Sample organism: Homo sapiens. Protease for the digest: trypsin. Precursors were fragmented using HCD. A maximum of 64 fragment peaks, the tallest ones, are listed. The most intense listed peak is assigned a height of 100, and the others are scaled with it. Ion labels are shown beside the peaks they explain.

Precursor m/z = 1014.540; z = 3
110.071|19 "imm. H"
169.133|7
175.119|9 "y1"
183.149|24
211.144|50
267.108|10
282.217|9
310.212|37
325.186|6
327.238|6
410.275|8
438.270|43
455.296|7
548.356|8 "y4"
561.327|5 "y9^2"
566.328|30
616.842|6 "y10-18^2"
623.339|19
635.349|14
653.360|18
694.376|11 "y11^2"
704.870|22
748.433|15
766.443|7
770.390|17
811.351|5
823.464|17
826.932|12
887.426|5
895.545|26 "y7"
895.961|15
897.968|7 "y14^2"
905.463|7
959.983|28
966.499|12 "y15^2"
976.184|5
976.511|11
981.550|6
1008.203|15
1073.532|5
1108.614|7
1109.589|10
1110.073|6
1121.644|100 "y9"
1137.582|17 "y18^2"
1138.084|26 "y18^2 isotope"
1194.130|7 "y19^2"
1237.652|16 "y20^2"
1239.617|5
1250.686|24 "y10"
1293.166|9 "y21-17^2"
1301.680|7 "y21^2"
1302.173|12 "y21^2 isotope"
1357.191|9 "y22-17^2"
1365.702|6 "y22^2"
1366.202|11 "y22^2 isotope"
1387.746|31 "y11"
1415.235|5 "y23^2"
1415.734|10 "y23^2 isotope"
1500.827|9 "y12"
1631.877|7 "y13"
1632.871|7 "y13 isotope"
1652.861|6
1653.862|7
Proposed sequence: (ac)-LGVQQSLGWVHYMIHEPEPHILLFR (0.90)
Formula: C143H213N37O35S
Matched intensity: 44%
Bond coverage: 16 of 24
Protein match: Cyclin-dependent kinases regulatory subunit 2 (CKS2, P33552)
Taxon: Homo sapiens
Precursor neutral mass: 3040.598 Da